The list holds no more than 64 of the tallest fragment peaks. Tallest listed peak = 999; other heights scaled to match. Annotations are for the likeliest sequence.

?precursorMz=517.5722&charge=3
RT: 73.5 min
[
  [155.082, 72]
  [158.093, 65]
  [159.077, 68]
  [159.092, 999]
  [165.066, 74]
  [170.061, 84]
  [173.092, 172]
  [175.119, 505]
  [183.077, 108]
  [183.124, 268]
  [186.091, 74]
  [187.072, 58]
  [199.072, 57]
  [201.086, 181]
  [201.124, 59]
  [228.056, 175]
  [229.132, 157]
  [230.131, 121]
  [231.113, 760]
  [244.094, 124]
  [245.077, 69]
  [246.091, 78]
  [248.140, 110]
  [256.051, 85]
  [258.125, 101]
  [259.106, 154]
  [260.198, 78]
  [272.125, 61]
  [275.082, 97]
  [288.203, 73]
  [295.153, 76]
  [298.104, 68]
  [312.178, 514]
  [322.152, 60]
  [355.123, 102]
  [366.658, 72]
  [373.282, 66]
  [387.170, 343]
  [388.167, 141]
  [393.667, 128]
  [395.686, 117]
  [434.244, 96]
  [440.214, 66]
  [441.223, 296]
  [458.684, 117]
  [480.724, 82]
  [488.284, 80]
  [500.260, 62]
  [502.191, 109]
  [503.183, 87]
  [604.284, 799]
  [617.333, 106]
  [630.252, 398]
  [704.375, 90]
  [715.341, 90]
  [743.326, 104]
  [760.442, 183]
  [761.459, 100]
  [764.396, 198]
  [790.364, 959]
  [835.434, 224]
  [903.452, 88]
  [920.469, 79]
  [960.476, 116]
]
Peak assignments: 175.119 y1 | 312.178 y2 | 441.223 y3 | 604.284 y4 | 790.364 y5 | 395.686 y5++ | 903.452 y6 | 960.476 y7 | 158.093 y1-NH3 | 295.153 y2-NH3 | 258.125 b2-H2O | 259.106 b2-NH3 | 387.170 b3-H2O | 502.191 b4-H2O | 503.183 b4-NH3 | 630.252 b6-H2O | 248.140 a2 | 159.077 DA-CO internal | 187.072 DA internal | 244.094 DAG internal | 245.077 ED internal | 159.092 immonium W
Call: QFEDAGIWYEHR - firm, 99%
Modified residues: none
Molecular formula: C71H95N19O21
Monoisotopic mass: 1549.6950 Da
Intensity explained: 54%
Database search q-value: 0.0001

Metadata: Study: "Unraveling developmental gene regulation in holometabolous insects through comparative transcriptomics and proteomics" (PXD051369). Source species: Bombyx mori. Proteins were proteolysed with trypsin. The mass spectrometer used was Orbitrap Exploris 480, with HCD as the fragmentation method.